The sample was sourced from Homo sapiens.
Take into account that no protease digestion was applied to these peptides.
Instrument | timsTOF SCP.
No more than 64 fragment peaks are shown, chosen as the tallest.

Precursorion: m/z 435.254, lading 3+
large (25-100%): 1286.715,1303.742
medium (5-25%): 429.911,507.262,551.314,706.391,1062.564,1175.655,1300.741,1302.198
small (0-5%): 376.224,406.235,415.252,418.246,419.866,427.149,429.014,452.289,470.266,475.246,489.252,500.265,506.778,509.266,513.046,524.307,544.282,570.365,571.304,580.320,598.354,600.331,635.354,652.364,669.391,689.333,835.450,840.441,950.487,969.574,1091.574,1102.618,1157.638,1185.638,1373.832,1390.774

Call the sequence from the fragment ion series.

Precursor m/z 435.254, charge 3+, neutral mass 1302.740 Da.

y-ion series, C-terminus onward, starting at 19.018 (water plus a proton):
y ion 376.224: +357.206 = a gap (residues unknown)
y ion 507.262: +131.038 = M
y ion 635.354: +128.092 = K
y ion 706.391: +71.037 = A
y ion 835.450: +129.059 = E
y ion 1062.564: +227.114 = possibly L/I + N, or Q + V
y ion 1175.655: +113.091 = L/I
From the last y ion up to MH+: 128.09 = K

b ladder as read from the N-terminus, with a proton (1.007) as the base:
b ion 598.354: +597.347 = a gap (residues unknown)
b ion 669.391: +71.037 = A
b ion 1157.638: +488.247 = a gap (residues unknown)
What is left from the last b ion to MH+ less water: 128.10 = K

b 1157.638 plus y 376.224 differs from the neutral mass plus two protons by 229.11 = possibly Q + T

So far the sequence reads KL(227.114 Da)EAKM(229.11 Da)K, with masses in place of the unread parts. Read L as L or I.

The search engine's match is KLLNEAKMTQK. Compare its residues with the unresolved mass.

227.114: LN, 227.127 by calculation
229.11: TQ, 229.106 by calculation
The whole peptide comes to 1302.733 Da, against 1302.740 measured.

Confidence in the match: 0.99
Explained peaks:
m/z 376.22: y3
m/z 452.29: b4-NH3
m/z 470.27: internal LLNE
m/z 475.25: y8++
m/z 489.25: y4-H2O
m/z 506.78: b9-NH3++
m/z 507.26: y4
m/z 570.37: a5
m/z 598.35: b5
m/z 635.35: y5
m/z 652.36: b6-NH3
m/z 669.39: b6
m/z 706.39: y6
m/z 835.45: y7
m/z 1062.56: y9
m/z 1157.64: b10
m/z 1175.66: y10
m/z 1303.74: prec